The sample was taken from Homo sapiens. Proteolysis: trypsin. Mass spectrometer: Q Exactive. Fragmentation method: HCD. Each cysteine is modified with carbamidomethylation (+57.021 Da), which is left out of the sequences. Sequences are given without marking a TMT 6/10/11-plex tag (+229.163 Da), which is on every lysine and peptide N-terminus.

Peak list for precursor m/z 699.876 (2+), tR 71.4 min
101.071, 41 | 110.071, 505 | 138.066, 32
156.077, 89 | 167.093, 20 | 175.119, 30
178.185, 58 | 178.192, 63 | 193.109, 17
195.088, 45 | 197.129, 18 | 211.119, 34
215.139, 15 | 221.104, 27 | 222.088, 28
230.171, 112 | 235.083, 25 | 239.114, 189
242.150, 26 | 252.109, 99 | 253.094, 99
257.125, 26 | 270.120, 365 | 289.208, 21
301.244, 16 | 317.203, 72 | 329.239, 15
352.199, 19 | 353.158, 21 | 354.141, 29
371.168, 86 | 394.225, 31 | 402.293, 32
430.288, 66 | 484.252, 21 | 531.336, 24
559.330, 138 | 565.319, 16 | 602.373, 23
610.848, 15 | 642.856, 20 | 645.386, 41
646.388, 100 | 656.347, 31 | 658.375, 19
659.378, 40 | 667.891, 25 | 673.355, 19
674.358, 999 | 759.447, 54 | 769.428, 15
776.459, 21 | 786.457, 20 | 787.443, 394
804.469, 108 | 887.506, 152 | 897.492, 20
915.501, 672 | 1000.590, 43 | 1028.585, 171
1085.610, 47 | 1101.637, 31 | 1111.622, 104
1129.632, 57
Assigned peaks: 270.120 -> y2 | 371.168 -> y3 | 484.252 -> y4 | 317.203 -> b1 | 430.288 -> b2 | 559.330 -> b3 | 674.358 -> b4 | 787.443 -> b5 | 915.501 -> b6 | 1028.585 -> b7 | 1129.632 -> b8 | 252.109 -> y2-H2O | 253.094 -> y2-NH3 | 353.158 -> y3-H2O | 354.141 -> y3-NH3 | 656.347 -> b4-H2O | 769.428 -> b5-H2O | 897.492 -> b6-H2O | 1111.622 -> b8-H2O | 289.208 -> a1 | 402.293 -> a2 | 531.336 -> a3 | 759.447 -> a5 | 887.506 -> a6 | 1000.590 -> a7 | 1101.637 -> a8 | 197.129 -> int LT-H2O | 211.119 -> int TH-CO | 215.139 -> int LT | 221.104 -> int TH-H2O | 239.114 -> int TH | 242.150 -> int LQ | 352.199 -> int LTH | 101.071 -> imm. Q | 110.071 -> imm. H | 230.171 -> whole tag
Likeliest peptide: SLEDLQLTHN (99%)
Molecular formula: C57[13C]4H100N15[15N]O21
Theoretical neutral mass: 1397.7353 Da
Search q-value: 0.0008
Protein match: Lumican (LUM, P51884)
Protein positions: 138-147
Taxon: Homo sapiens
Neutral mass: 1397.737 Da
Cleavage: one end was not made by the enzyme
Residues whose order the peaks leave open: H9-N10